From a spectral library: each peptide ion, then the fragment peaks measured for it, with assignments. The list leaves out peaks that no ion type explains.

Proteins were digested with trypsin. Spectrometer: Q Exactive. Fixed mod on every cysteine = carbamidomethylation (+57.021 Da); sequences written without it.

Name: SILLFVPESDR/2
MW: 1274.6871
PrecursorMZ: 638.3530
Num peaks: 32
102.056 2 imm. E
112.087 4 imm. R-NH3
120.081 29 imm. F
158.092 4 y1-NH3
173.129 71 a2
175.119 34 y1
199.108 2 int. PE-CO
199.181 22 int. IL-CO
201.123 77 b2
227.103 5 int. PE
227.175 21 int. IL
233.166 7 int. LF-CO
261.159 9 int. LF
296.197 5 b3-H2O
302.141 4 y5 2+
314.135 3 int. PES
314.208 40 b3
360.153 2 y3-NH3
374.243 7 int. LLF
377.177 11 y3
427.291 7 b4
429.162 4 int. PESD
487.326 2 int. ILLF
506.221 2 y4
585.261 3 y5-H2O
586.248 15 y5-NH3
603.274 82 y5
685.321 2 y6-NH3
702.341 38 y6
849.409 100 y7
962.491 51 y8
1075.577 22 y9
Est. probability: 99%